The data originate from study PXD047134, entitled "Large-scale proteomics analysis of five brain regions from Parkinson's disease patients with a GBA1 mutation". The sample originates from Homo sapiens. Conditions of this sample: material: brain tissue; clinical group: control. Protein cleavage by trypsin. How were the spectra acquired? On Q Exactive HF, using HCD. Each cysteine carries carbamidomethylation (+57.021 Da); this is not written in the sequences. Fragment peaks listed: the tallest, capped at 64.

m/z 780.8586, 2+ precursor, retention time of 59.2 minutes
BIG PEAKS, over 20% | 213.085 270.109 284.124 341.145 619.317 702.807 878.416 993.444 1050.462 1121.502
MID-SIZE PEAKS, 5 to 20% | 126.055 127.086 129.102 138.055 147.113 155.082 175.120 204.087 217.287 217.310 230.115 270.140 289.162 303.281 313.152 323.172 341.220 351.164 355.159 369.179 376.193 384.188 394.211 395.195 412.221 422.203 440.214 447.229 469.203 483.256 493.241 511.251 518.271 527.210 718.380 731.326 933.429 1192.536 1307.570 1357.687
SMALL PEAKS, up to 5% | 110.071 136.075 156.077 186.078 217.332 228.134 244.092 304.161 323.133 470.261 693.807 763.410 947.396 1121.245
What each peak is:
- 127.086: internal GP-CO
- 129.102: a2
- 155.082: internal GP
- 175.120: y1
- 213.085: internal PD
- 230.115: internal AAS
- 244.092: internal AGD
- 270.109: internal GPD
- 284.124: internal PDA
- 289.162: y3
- 341.145: internal GPDA
- 351.164: b4-H2O
- 355.159: internal PDAA
- 369.179: b4
- 376.193: y4
- 412.221: a5
- 422.203: b5-H2O
- 440.214: b5
- 447.229: y5
- 483.256: a6
- 493.241: b6-H2O
- 511.251: b6
- 518.271: y6
- 527.210: internal PDAAGD
- 619.317: y7
- 693.807: y15-H2O++
- 702.807: y15++
- 718.380: y8
- 731.326: y16++
- 878.416: y9
- 993.444: y10
- 1050.462: y11
- 1121.502: y12
- 1192.536: y13
- 1307.570: y14
Putative peptide: VGPDAAGDCVTAASGGR
How sure: 99%
Modifications: only the fixed ones | Backbone bonds with an ion: 15 of 16 | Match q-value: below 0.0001 | Source protein: Inactive phospholipase C-like protein 1 (PLCL1, Q15111) | Protein positions: 25-41 | Taxon: Homo sapiens | Neutral mass: 1559.703 Da